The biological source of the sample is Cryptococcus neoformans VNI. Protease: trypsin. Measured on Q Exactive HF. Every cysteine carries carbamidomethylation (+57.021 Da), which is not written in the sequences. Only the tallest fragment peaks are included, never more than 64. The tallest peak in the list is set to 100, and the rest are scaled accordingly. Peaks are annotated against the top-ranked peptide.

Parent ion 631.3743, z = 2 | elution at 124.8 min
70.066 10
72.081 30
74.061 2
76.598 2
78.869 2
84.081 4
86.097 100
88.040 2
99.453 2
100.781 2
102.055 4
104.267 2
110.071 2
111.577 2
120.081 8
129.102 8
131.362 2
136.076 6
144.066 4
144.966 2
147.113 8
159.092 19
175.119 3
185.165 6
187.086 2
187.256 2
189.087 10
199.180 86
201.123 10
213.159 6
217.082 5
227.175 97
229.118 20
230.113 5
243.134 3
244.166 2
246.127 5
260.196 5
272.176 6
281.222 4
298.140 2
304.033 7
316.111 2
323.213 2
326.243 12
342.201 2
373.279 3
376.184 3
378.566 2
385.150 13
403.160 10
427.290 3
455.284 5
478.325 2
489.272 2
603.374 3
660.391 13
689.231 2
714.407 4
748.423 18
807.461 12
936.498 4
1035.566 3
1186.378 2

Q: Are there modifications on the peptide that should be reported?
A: No, there is none to report.

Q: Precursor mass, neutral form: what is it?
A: With 1.00728 as the proton mass, (m/z − 1.00728) × 2 = 1260.734 Da.

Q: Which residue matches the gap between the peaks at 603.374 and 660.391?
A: That is a gap of 57.017, so it matches glycine (G) (residue mass 57.021).

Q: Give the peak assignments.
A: Imm-V (72.08); Imm-T (74.06); Imm-K-NH3 (84.08); Imm-L/I (86.10); Imm-E (102.06); Imm-F (120.08); y1-H2O (129.10); y1 (147.11); internal-LV-CO (185.17); a2 (199.18); internal-VE-CO (201.12); internal-LV (213.16); b2 (227.18); internal-VE (229.12); internal-EI (243.13); y2 (260.20); b3 (326.24); internal-LVE (342.20); y3 (373.28); internal-VEF (376.18); a4 (427.29); b4 (455.28); internal-LVEF (489.27); y5 (603.37); y6 (660.39); y7 (807.46); y8 (936.50); y9 (1035.57)

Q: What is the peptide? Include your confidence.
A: LLVEFGTEILK - 0.99

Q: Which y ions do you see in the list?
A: y1, y2, y3, y5, y6, y7, y8 and y9.

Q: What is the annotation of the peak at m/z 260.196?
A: The peak at m/z 260.196 comes from y2, that is, the last 2 residues (LK), charge 1+.

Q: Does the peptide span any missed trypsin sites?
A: Zero missed sites.